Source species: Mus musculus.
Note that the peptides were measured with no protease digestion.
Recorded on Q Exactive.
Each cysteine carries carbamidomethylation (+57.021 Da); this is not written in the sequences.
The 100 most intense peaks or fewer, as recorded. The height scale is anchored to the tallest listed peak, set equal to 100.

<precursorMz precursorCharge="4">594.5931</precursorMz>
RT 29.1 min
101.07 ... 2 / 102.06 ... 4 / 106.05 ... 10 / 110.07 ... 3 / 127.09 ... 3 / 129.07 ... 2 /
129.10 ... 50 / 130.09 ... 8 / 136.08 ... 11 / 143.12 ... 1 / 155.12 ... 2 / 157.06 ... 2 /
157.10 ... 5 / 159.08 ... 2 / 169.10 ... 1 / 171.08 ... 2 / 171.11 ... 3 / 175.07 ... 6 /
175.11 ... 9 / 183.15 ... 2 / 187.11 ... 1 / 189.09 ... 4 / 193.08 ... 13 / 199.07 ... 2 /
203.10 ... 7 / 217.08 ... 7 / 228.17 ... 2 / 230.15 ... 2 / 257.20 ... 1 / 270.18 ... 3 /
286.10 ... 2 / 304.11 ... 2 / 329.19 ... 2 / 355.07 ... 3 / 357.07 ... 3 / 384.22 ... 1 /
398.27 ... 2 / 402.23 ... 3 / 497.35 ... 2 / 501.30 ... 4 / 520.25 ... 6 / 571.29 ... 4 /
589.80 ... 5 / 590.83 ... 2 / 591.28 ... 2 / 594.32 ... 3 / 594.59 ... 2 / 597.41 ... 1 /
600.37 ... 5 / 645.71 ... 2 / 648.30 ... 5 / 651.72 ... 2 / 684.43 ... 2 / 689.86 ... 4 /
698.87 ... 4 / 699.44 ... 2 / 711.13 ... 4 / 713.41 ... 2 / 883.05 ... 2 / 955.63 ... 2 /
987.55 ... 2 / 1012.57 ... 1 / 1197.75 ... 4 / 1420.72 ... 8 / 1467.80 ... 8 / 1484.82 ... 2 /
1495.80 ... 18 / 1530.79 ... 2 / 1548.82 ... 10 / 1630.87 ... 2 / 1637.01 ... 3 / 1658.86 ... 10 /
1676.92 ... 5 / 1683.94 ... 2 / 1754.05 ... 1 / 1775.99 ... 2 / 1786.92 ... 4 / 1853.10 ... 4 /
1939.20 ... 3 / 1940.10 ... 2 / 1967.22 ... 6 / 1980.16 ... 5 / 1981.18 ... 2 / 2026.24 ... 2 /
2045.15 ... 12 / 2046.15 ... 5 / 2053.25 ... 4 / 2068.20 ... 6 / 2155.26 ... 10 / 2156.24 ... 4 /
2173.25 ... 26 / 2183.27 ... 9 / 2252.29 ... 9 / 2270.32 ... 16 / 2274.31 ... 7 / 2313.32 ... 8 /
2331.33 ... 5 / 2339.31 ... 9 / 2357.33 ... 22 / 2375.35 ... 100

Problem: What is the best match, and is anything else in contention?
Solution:
1. TTKAVVVKKIETRDGKLVSESS, 99%

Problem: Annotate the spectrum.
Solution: 102.06 -> imm(E); 106.05 -> y1+; 157.10 -> b3-H2O++; 175.07 -> y2-H2O+; 175.11 -> a2+; 193.08 -> y2+; 203.10 -> b2+; 270.18 -> internal AVV; 304.11 -> y3-H2O+; 384.22 -> b4-H2O+; 398.27 -> internal KAVV; 402.23 -> b4+; 501.30 -> b5+; 589.80 -> y11++; 594.59 -> p++++; 600.37 -> b6+; 699.44 -> b7+; 955.63 -> b9+; 987.55 -> y18++; 1197.75 -> b11+; 1420.72 -> y13+; 1530.79 -> y14-H2O+; 1548.82 -> y14+; 1676.92 -> y15+; 1775.99 -> y16+; 1939.20 -> a18+; 1967.22 -> b18+; 2045.15 -> y19+; 2046.15 -> y19+ M+1; 2155.26 -> y20-H2O+; 2156.24 -> y20-NH3+; 2173.25 -> y20+; 2183.27 -> b20+; 2252.29 -> b21-H2O+; 2270.32 -> b21+; 2274.31 -> y21+; 2375.35 -> p+

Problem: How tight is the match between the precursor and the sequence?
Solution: Theoretical m/z = 594.5931, thus error = +0.1 ppm.

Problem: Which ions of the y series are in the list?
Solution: y1, y2, y11, y13, y14, y15, y16, y18, y19, y20 and y21.

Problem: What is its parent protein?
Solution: Keratin, type II cytoskeletal 8 (Krt8, P11679), residues 464 to 485.